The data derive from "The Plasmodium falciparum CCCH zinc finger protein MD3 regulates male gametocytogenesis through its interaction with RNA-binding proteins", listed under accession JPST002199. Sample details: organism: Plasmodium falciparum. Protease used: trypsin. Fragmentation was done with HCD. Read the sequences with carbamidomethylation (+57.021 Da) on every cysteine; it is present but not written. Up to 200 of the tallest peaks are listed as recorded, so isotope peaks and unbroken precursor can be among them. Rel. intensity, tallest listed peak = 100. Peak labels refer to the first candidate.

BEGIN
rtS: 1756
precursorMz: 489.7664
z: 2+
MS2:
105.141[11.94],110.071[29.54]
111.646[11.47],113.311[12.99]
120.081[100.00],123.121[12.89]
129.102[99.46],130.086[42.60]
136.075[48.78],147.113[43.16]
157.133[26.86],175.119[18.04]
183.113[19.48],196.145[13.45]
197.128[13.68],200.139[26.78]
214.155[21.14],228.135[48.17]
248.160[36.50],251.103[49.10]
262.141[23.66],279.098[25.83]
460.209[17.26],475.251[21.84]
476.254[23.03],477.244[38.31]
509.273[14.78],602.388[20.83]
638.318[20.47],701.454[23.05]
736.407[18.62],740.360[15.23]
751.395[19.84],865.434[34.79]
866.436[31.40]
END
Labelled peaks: 147.113 [y1], 248.160 [y2], 509.273 [y4], 638.318 [y5], 751.395 [y6], 865.434 [y7], 228.135 [b2], 129.102 [y1-H2O], 130.086 [y1-NH3], 200.139 [a2], 120.081 [F immonium], 866.436 [y7 isotope]
What it could be:
  INIENFTK, almost certain
Modifications: none | Elemental formula: C44H71N11O14 | Calculated mass: 977.5182 Da | Precursor error: +0.1 ppm | Share of listed intensity explained: 50% | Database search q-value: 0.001